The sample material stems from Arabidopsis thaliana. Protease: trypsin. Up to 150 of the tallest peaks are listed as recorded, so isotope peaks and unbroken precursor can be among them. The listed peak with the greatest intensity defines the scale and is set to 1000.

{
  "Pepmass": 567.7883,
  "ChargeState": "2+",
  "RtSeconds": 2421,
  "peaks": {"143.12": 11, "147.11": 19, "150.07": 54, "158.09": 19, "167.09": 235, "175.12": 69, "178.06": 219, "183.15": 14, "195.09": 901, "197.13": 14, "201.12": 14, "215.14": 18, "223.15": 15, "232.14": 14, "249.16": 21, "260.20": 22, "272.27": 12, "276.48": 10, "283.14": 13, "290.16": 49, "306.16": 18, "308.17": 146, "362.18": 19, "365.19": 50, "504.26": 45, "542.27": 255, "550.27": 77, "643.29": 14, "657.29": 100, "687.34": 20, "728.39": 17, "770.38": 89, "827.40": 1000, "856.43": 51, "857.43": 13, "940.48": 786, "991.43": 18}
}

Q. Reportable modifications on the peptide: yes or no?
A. The answer is no.

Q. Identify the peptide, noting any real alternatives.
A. GHIGLDYFGR [99%]

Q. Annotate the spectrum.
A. y(1) (175.12) | y(2) (232.14) | y(4) (542.27) | y(5) (657.29) | y(6) (770.38) | y(7) (827.40) | y(8) (940.48) | b(2) (195.09) | b(3) (308.17) | b(4) (365.19) | y(1)-NH3 (158.09) | y(3)-NH3 (362.18) | b(3)-H2O (290.16) | a(2) (167.09)

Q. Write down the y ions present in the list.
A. y1, y2, y4, y5, y6, y7 and y8.

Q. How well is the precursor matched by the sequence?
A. Calculated m/z: 567.7882; error: +0.2 ppm.

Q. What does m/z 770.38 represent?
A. m/z 770.38 is y(6): the last 6 residues (LDYFGR), charge 1+.

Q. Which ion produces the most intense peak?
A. The identity of the m/z 827.40 peak is y(7): the last 7 residues (GLDYFGR), charge 1+.